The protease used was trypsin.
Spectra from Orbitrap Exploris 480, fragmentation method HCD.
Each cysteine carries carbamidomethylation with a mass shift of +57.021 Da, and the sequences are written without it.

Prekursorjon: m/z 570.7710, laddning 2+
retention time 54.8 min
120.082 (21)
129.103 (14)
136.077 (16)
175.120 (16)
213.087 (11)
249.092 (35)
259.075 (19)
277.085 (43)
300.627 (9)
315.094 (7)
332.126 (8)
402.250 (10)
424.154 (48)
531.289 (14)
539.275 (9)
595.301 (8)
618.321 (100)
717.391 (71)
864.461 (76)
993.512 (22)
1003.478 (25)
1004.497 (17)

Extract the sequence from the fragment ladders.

The precursor is at m/z 570.7710, its charge is 2+, and its neutral mass is 1139.527 Da.

From a start of water plus a proton (19.018), the y ions read from the C-terminal end:
y1 175.120: +156.102 = R
y3 402.250: +227.130 = tentatively A + R, or L/I + N, or Q + V, order unknown
y4 531.289: +129.039 = E
y5 618.321: +87.032 = S
y6 717.391: +99.070 = V
y7 864.461: +147.070 = F
y8 993.512: +129.051 = E
Mass difference, last y ion to MH+: 147.02 = M(+15.99)

b series read N-terminus first; origin at a proton (1.007):
b2 277.085: +276.078 = tentatively E + M(+15.99), order unknown
b3 424.154: +147.069 = F

That gives M[+15.9949]EFVSE<227.130>R; these steps do not settle the rest.

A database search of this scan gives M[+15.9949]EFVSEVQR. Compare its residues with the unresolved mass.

VQ weighs 227.127, for the gap of 227.130.
Calculated mass 1139.528 Da; observed 1139.527 Da.

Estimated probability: 99%
Identified fragments:
m/z 175.12: y1+
m/z 402.25: y3+
m/z 531.29: y4+
m/z 618.32: y5+
m/z 717.39: y6+
m/z 864.46: y7+
m/z 993.51: y8+
m/z 277.09: b2+
m/z 424.15: b3+
m/z 213.09: b2-CH4SO+
m/z 259.08: b2-H2O+
m/z 249.09: a2+
m/z 120.08: Imm-F